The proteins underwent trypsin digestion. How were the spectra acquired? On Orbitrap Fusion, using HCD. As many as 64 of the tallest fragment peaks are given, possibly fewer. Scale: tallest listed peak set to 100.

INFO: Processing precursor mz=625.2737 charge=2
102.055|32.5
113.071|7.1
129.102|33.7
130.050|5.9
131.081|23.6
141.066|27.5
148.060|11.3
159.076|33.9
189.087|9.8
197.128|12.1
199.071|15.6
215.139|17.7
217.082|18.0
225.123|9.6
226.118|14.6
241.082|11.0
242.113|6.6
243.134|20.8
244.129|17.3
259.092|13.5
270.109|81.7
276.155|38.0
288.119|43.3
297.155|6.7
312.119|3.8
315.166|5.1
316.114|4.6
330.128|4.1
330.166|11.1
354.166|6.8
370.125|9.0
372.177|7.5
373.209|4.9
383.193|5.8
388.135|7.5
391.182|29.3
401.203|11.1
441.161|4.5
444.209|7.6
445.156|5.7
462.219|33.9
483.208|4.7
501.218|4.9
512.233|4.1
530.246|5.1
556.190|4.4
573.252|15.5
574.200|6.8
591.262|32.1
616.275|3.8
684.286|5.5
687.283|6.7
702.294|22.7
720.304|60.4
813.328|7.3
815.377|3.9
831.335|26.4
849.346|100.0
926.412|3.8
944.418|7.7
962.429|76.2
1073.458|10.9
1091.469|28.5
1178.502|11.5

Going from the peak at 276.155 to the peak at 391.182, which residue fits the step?
The two peaks differ by 115.027; this matches aspartate (D), residue mass 115.027.

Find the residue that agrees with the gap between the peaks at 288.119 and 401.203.
The step is 113.084; leucine or isoleucine (L/I) has residue mass 113.084 and matches it.

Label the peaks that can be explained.
148.060 (y1); 276.155 (y2); 391.182 (y3); 462.219 (y4); 591.262 (y5); 720.304 (y6); 849.346 (y7); 962.429 (y8); 1091.469 (y9); 1178.502 (y10); 159.076 (b2); 288.119 (b3); 401.203 (b4); 530.246 (b5); 130.050 (y1-H2O); 444.209 (y4-H2O); 573.252 (y5-H2O); 702.294 (y6-H2O); 831.335 (y7-H2O); 944.418 (y8-H2O); 1073.458 (y9-H2O); 141.066 (b2-H2O); 270.109 (b3-H2O); 383.193 (b4-H2O); 512.233 (b5-H2O); 131.081 (a2); 373.209 (a4); 616.275 (p-H2O^2); 189.087 (SE-CO internal); 199.071 (SE-H2O internal); 215.139 (EL-CO internal); 217.082 (SE internal); 225.123 (EL-H2O internal); 241.082 (EE-H2O internal); 243.134 (EL internal); 244.129 (DK internal); 259.092 (EE internal); 312.119 (EEA-H2O internal); 315.166 (ADK internal); 316.114 (EAD internal); 330.128 (EEA internal); 330.166 (SEL internal); 354.166 (ELE-H2O internal); 370.125 (EEE-H2O internal); 372.177 (ELE internal); 388.135 (EEE internal); 445.156 (EEAD internal); 501.218 (ELEE internal); 102.055 (immonium E)

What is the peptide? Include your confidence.
ASELEEEADKE [0.99]

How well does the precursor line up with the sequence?
The theoretical value, m/z 625.2752, yields a relative error of -2.3 ppm.

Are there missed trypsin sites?
No cut occurred after K10, so the count is 1.

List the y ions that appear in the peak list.
y1, y2, y3, y4, y5, y6, y7, y8, y9 and y10.

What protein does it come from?
DEAD-box ATP-dependent RNA helicase 35 (RH35, Q9LU46), residues 35 to 45.